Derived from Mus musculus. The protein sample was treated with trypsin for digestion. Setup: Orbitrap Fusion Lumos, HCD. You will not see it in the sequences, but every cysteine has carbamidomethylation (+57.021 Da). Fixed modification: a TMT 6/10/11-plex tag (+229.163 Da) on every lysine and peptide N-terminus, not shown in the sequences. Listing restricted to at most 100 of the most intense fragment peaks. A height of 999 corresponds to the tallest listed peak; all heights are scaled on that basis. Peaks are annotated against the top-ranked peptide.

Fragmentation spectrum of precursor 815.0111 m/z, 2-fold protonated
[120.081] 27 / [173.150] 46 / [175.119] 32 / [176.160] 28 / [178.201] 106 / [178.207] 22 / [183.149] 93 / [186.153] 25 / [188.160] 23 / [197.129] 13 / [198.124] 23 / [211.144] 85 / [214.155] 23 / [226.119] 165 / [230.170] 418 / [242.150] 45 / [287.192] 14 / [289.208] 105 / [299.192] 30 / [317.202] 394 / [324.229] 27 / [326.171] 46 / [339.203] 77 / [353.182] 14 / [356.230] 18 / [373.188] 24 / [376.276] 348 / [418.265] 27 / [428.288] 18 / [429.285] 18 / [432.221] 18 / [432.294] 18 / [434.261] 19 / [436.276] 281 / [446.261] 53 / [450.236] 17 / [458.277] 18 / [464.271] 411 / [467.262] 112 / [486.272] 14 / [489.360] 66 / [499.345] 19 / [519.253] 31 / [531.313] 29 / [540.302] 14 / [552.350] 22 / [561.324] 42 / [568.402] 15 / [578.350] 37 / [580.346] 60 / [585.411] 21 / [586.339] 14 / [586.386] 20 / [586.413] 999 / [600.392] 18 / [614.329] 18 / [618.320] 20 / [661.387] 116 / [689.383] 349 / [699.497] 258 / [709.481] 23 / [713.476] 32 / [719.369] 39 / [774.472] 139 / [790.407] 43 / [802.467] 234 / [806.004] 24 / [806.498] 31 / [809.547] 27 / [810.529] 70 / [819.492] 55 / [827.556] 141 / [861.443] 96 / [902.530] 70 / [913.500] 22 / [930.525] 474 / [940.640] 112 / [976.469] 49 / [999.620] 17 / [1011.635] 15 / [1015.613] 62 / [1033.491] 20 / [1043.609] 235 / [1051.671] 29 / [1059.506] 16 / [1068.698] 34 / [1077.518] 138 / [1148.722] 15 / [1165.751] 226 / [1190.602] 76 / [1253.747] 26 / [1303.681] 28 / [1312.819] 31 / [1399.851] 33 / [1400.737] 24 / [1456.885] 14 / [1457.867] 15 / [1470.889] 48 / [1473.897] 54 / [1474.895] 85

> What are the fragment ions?
y1	376.276
y2	489.360
y3	586.413
y4	699.497
y5	827.556
y6	940.640
y7	1068.698
y8	1165.751
y9	1312.819
b1	317.202
b2	464.271
b3	561.324
b4	689.383
b5	802.467
b6	930.525
b7	1043.609
b9	1253.747
y3-H2O	568.402
y5-NH3	810.529
y7-NH3	1051.671
y8-NH3	1148.722
b2-H2O	446.261
b6-NH3	913.500
a1	289.208
a2	436.276
a4	661.387
a5	774.472
a6	902.530
a7	1015.613
precursor-H2O 2+	806.004
precursor-NH3 2+	806.498
internal LP-CO	183.149
internal PQ-CO	198.124
internal LP	211.144
internal QI-CO	214.155
internal PQ	226.119
internal QI	242.150
internal LPL	324.229
internal PQI	339.203
internal FPQ	373.188
internal PQIQ	467.262
internal FPQI	486.272
internal PQIQL	580.346
imm F	120.081
intact tag	230.170

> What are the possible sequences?
SFPQIQLPLK
Confidence: almost certain, 99%

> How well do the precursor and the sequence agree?
The error is +0.6 ppm relative to the theoretical m/z of 815.0106.